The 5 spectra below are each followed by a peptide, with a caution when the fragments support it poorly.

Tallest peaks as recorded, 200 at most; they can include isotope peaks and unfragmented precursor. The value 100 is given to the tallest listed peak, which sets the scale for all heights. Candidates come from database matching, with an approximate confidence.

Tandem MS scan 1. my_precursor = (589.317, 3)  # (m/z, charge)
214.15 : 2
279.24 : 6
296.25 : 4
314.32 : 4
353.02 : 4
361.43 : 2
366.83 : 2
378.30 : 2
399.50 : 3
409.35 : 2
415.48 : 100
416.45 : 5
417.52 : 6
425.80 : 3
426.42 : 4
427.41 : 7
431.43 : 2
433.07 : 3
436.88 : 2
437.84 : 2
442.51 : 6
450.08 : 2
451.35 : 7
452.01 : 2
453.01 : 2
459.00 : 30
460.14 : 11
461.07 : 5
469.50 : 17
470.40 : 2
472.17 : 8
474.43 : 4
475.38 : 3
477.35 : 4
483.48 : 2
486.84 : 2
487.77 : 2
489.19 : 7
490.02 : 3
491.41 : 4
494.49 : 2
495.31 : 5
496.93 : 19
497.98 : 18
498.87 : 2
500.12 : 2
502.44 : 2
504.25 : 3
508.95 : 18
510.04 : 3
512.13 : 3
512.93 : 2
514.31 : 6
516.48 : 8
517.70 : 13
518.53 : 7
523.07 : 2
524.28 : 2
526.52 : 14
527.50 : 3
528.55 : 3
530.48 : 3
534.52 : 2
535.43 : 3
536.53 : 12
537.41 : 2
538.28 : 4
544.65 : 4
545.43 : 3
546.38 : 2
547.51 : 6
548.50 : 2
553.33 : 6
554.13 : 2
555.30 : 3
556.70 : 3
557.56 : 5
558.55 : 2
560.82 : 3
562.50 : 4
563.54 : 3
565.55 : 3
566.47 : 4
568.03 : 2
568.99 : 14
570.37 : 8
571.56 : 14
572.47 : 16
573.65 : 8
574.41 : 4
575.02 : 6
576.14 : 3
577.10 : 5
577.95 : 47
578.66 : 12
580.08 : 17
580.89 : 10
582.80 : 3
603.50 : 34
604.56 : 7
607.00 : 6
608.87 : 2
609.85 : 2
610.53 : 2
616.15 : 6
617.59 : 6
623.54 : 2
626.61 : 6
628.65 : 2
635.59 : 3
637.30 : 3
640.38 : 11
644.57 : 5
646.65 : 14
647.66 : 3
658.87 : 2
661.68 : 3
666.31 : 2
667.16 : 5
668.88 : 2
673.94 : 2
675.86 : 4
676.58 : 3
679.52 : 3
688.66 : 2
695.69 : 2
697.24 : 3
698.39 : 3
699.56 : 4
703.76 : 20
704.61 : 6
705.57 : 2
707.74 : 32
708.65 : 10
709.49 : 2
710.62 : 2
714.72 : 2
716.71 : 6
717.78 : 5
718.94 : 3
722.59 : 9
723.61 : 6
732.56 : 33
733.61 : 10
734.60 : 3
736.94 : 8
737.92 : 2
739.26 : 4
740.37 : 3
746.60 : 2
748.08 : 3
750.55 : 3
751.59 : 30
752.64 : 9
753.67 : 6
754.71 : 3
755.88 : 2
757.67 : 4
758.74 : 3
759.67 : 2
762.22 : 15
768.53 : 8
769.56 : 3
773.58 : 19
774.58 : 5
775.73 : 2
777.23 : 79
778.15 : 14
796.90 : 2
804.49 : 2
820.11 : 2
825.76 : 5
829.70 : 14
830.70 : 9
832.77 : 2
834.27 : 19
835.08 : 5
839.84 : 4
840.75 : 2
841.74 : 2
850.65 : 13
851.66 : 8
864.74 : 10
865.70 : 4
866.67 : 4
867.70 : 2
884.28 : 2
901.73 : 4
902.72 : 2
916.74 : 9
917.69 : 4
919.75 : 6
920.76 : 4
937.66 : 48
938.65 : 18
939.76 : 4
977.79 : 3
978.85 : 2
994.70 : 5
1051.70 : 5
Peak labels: none made
Best candidate: none found
Observed mass: 1764.929 Da

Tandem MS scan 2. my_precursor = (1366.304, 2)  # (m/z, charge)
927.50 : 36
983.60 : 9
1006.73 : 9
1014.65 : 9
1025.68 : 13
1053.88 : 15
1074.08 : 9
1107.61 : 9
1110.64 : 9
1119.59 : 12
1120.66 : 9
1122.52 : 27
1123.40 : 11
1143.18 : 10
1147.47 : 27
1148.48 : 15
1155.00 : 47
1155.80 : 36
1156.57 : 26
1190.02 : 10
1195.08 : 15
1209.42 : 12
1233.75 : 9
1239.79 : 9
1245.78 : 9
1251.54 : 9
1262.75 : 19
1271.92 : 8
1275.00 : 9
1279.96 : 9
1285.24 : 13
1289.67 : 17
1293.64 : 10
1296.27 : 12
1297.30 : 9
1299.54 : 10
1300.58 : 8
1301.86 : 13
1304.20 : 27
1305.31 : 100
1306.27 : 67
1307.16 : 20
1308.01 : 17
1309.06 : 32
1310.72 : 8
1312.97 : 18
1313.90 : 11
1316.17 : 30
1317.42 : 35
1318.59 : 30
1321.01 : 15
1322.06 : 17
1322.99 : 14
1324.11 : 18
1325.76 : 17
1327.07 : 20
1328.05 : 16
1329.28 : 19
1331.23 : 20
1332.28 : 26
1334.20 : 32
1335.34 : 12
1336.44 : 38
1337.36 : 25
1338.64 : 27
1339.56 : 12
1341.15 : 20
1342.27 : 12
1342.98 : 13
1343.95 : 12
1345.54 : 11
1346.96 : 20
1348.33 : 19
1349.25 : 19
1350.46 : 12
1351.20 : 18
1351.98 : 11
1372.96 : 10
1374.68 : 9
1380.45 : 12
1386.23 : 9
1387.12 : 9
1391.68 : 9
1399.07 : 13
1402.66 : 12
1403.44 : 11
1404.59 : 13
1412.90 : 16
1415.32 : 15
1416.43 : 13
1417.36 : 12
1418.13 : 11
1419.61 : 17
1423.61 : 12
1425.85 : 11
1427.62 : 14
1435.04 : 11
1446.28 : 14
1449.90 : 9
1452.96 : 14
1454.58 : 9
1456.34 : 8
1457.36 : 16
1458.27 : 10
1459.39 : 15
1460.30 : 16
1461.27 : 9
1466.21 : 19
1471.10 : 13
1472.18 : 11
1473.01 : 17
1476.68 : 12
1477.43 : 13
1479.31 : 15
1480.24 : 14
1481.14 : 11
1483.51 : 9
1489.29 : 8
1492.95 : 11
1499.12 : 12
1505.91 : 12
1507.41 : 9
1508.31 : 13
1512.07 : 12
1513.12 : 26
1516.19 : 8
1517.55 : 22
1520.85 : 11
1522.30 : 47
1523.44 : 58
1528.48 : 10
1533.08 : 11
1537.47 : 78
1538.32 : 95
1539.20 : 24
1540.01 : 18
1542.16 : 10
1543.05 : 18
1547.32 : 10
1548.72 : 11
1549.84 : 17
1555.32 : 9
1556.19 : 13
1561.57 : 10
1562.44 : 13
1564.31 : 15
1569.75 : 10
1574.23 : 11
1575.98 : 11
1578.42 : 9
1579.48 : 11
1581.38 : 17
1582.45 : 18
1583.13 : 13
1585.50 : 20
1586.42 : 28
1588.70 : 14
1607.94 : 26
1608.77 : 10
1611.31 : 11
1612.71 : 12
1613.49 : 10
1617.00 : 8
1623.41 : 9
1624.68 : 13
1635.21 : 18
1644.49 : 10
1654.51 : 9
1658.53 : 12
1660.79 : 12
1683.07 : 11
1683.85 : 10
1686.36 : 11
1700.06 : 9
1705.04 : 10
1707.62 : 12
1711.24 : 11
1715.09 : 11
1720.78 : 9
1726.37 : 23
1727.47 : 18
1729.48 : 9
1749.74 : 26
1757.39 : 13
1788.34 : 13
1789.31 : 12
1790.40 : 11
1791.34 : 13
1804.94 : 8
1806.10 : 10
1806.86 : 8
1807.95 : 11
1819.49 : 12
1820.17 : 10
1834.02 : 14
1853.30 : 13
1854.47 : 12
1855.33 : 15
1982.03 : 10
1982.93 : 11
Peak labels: none made
Best candidate: no peptide assigned
Observed mass: 2730.593 Da

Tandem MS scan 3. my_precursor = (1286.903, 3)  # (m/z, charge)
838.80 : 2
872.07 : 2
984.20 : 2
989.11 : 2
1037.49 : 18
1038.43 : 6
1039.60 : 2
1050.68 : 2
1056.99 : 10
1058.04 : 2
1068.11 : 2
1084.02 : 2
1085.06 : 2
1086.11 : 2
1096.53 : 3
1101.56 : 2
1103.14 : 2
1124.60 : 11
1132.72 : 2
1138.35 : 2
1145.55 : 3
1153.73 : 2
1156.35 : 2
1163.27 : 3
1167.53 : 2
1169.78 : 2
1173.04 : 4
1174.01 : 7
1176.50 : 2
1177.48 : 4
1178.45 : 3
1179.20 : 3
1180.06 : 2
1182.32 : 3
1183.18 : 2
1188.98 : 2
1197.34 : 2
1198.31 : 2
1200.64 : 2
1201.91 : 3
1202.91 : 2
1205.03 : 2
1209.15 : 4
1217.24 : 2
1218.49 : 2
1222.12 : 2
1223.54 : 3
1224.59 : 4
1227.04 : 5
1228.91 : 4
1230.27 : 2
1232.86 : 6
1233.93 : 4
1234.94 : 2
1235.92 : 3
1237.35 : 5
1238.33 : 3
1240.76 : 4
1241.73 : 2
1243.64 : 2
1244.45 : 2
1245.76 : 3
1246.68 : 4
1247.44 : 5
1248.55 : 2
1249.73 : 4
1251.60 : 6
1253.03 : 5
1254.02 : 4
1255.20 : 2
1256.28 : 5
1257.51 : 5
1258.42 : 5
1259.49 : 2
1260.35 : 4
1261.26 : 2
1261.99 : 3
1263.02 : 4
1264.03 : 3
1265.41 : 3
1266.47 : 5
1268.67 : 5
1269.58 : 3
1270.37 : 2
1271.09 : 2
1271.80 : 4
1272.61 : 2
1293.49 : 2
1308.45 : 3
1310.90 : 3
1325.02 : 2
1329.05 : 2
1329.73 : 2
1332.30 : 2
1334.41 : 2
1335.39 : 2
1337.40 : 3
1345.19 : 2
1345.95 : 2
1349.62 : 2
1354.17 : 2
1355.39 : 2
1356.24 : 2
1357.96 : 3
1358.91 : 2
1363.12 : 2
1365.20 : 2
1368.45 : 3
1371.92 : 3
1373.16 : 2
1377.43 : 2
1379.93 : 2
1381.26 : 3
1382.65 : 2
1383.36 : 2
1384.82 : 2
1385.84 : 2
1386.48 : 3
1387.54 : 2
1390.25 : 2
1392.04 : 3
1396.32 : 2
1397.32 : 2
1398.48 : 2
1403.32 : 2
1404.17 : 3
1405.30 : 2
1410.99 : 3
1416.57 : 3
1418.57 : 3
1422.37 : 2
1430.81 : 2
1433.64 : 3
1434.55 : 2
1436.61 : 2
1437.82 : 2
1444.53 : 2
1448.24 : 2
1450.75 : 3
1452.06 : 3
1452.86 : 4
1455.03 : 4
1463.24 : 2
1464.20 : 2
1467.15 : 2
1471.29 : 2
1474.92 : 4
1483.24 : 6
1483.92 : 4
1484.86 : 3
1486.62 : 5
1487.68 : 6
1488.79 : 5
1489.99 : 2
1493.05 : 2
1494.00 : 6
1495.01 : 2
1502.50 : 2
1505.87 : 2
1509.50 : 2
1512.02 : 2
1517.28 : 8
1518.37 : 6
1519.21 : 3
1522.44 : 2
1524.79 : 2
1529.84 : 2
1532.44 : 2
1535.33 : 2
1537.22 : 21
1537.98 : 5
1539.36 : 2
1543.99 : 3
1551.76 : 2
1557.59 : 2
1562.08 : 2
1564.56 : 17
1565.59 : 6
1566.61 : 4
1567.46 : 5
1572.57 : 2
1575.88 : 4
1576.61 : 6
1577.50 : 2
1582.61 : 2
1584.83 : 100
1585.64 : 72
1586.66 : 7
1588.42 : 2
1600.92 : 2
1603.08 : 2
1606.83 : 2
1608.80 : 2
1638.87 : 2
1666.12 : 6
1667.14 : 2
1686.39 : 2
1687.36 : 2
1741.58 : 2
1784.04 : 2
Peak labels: none made
Best candidate: none found
Observed mass: 3857.687 Da

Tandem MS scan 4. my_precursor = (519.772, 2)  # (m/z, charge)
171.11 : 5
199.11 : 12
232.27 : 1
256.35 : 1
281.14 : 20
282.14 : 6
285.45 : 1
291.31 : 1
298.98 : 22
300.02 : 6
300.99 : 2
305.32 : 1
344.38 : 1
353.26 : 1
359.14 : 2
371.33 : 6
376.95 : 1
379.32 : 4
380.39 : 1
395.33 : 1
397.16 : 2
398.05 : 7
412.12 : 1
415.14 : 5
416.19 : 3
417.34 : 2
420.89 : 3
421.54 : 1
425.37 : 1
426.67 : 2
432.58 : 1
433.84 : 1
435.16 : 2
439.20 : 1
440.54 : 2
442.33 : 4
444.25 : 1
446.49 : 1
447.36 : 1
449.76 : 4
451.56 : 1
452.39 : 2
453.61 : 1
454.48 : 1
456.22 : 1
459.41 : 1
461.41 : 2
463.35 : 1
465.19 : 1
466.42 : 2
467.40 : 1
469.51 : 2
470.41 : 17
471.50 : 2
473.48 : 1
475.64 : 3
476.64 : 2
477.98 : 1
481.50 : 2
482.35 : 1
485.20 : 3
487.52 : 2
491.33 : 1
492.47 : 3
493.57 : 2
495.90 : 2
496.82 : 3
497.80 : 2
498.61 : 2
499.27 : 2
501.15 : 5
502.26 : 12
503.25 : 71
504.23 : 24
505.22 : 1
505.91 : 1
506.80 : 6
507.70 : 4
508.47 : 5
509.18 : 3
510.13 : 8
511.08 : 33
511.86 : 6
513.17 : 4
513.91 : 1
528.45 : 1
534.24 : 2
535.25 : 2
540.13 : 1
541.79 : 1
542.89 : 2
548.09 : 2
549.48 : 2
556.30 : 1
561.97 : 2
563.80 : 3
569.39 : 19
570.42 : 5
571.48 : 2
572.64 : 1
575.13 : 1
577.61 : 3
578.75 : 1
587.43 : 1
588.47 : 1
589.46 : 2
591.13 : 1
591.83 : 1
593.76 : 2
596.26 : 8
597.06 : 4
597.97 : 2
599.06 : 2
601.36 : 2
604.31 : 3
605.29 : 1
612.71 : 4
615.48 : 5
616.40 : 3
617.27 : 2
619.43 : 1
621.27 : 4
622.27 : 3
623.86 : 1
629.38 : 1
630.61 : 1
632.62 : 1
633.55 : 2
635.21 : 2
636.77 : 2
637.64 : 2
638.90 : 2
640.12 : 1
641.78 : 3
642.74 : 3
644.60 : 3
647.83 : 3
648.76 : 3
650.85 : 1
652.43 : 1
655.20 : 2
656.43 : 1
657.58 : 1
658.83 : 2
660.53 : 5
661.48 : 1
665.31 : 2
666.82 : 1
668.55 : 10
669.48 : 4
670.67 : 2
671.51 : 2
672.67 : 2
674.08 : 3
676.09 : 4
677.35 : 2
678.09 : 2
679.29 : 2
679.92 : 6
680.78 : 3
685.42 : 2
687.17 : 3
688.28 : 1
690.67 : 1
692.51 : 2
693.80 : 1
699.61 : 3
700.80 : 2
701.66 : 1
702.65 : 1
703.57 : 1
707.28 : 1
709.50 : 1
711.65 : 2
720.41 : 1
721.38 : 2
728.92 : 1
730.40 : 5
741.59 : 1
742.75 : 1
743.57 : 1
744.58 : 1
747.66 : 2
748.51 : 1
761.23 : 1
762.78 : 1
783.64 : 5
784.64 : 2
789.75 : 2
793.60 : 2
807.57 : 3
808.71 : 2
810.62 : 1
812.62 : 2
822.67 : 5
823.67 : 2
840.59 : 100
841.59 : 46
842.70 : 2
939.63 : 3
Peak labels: none made
Best candidate: unassigned
Observed mass: 1037.529 Da

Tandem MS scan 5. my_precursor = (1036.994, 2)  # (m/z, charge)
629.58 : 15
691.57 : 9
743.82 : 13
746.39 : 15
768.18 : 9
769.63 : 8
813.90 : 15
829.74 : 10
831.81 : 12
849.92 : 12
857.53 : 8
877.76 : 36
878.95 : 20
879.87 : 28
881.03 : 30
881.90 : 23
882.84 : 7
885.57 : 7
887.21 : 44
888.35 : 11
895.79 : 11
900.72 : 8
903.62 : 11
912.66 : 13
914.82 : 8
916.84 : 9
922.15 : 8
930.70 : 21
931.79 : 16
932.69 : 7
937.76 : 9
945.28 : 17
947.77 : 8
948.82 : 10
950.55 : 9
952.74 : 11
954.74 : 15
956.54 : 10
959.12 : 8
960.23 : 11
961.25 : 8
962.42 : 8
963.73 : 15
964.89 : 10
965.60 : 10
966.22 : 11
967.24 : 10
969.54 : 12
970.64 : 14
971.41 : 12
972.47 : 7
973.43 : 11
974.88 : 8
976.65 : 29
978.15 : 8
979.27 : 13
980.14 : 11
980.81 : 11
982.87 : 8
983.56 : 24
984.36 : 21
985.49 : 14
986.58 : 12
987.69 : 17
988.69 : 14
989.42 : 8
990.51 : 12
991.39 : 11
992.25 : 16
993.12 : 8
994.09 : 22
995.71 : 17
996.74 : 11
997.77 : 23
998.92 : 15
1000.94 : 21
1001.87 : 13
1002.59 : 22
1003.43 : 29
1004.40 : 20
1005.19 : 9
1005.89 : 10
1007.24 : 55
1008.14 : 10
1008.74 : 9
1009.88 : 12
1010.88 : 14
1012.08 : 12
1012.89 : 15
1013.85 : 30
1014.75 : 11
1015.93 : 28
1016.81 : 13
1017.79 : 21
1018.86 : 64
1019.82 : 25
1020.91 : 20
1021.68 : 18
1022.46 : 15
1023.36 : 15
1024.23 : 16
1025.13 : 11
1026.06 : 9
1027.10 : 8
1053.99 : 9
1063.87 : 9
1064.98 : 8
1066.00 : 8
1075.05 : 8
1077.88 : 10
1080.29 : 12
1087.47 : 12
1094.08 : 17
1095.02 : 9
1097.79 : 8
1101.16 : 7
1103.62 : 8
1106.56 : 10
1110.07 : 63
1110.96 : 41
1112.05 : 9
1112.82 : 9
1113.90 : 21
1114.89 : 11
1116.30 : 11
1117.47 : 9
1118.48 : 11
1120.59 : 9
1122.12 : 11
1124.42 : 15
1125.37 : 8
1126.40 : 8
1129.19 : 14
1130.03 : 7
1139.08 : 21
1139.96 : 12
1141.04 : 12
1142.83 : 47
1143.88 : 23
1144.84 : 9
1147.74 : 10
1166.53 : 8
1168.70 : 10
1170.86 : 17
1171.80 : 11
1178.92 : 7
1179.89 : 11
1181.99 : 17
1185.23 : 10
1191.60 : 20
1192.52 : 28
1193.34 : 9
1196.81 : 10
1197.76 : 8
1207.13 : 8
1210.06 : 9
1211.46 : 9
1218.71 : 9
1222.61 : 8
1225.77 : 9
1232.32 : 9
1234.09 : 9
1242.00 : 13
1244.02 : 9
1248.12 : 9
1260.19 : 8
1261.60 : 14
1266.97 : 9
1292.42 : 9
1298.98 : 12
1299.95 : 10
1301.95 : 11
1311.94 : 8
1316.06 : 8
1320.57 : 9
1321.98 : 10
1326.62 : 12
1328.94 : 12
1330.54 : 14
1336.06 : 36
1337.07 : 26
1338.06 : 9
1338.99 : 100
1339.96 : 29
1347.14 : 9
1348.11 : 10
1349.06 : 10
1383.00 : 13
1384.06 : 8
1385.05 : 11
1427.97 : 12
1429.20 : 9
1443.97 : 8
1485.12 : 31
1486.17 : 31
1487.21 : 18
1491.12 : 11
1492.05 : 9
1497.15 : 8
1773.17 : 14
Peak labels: 691.57 y6; 877.76 y7; 976.65 y8; 1113.90 y9; 1170.86 y10; 1242.00 y11; 1338.99 y12; 1486.17 y13; 1773.17 y16; 887.21 y16 2+; 903.62 b8; 1097.79 b10; 1196.81 b11; 1383.00 b12; 885.57 b8-H2O; 1178.92 b11-H2O; 878.95 y7 iso1; 1114.89 y9 iso1; 1171.80 y10 iso1; 1197.76 b11 iso1; 1339.96 y12 iso1; 1384.06 b12 iso1; 1487.21 y13 iso1
Best candidate: NWGETFPAGHVWLQGMSR
Posterior probability: 0.60
Observed mass: 2071.973 Da

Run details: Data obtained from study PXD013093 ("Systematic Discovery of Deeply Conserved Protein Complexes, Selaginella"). Species: Selaginella moellendorffii. The proteins had been digested by trypsin. The instrument used was Orbitrap Fusion Lumos. Expect fragment mass errors of up to 0.5 m/z.